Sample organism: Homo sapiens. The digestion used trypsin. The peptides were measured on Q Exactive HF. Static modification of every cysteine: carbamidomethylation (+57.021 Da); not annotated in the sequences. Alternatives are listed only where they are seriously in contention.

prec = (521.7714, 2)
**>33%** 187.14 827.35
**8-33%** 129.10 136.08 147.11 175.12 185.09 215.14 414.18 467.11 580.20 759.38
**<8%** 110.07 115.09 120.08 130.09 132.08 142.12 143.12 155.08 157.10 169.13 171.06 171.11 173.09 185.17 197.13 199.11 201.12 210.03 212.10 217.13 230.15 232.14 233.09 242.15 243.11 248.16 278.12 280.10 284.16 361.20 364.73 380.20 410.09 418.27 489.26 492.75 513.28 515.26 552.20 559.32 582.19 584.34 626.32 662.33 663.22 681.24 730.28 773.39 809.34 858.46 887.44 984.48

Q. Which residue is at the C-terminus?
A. R, that is, arginine.

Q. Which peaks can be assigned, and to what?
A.
120.08: imm. F
157.10: a2
175.12: y1
185.09: b2
232.14: y2
284.16: b3
380.20: y7 2+
515.26: y5
662.33: y6
759.38: y7
858.46: y8

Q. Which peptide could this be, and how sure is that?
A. SPVPFGPEGR
Est. probability: 99%

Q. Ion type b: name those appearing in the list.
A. b2 and b3.

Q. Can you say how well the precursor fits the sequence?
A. Calc. m/z 521.7694, error +3.7 ppm.

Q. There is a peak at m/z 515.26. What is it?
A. At m/z 515.26: y5, corresponding to the last 5 residues (GPEGR), charge 1+.